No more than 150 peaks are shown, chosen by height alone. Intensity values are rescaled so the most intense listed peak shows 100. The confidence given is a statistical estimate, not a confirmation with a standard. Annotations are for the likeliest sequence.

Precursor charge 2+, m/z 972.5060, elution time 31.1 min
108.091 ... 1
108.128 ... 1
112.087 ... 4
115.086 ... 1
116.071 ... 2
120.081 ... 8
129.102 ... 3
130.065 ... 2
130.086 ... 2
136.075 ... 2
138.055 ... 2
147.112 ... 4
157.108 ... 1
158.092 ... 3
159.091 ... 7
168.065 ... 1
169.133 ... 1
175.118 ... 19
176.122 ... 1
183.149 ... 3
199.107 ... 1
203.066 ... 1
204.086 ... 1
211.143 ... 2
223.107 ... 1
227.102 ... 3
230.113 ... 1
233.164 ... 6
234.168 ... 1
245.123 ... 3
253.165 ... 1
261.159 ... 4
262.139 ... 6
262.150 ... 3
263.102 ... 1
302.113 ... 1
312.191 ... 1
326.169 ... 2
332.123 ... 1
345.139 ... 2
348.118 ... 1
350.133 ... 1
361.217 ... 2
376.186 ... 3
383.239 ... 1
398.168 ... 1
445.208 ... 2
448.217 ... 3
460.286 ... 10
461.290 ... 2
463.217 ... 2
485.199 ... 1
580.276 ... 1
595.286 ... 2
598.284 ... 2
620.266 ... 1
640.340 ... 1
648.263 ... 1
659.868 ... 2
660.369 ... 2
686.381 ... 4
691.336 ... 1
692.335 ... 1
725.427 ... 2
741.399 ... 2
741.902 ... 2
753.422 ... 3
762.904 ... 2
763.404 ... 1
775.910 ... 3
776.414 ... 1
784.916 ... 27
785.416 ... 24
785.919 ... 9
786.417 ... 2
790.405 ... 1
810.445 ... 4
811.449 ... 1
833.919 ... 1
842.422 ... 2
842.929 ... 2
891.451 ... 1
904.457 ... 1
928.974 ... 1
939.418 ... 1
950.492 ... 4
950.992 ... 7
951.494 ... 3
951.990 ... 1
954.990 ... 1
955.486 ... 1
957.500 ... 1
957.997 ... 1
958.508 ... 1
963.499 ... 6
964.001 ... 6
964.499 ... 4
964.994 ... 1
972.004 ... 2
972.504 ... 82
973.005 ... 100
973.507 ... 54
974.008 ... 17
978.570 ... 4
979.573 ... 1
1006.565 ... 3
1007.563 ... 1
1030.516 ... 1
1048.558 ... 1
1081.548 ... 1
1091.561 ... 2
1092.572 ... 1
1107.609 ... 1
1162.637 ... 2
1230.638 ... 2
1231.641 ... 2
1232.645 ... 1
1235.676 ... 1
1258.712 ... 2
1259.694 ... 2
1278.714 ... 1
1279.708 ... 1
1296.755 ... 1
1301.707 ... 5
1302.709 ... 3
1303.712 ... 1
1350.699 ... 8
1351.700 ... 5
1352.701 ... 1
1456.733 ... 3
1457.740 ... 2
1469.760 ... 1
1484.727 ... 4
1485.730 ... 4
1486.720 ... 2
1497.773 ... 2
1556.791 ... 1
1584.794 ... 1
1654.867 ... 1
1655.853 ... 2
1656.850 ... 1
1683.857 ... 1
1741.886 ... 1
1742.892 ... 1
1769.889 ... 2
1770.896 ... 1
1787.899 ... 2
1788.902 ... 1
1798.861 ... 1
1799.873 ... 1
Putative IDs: no reliable match

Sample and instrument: Sample source (organism): Equus caballus. Sample details: material: synovial fluid; extract: ProteoMiner depleted. The peptides come from proteins digested with trypsin. What were the spectra measured on? Q Exactive.